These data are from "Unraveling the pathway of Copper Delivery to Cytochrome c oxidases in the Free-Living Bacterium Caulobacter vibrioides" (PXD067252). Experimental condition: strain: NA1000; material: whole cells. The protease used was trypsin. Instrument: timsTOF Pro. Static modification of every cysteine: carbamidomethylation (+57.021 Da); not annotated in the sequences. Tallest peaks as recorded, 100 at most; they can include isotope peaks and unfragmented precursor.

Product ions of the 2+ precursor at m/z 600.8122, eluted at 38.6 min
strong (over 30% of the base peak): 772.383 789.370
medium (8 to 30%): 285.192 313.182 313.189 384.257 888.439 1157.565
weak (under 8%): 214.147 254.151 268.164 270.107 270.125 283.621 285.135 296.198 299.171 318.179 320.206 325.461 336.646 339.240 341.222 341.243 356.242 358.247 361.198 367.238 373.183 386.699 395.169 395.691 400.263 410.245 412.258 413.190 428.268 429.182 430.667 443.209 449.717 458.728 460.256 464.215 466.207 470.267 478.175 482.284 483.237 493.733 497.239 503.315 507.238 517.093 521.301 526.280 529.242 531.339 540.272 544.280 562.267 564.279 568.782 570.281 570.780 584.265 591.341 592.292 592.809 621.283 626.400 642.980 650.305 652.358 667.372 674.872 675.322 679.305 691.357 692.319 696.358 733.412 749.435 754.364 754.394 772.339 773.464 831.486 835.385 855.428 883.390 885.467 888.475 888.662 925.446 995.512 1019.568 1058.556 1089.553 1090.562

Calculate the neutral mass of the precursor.
1199.610 Da, the result of (m/z minus 1.00728) times 2.

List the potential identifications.
AAGLVPAMEWR
Match confidence: 0.99

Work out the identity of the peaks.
{"789.370": "y6", "888.439": "y7", "285.192": "a4", "313.189": "b4", "361.198": "y2", "412.258": "b5", "1058.556": "y9", "772.339": "y6-NH3", "429.182": "PAME internal", "268.164": "VPA internal", "621.283": "y4", "692.319": "y5", "592.292": "precursor-NH3++"}
Likely co-fragmented peptide: FHQLIDLTGVDYPER, charge 3, m/z 601.64; its peaks: b2 285.135, b4 526.280, y4 564.279, y5 679.305, b6 754.394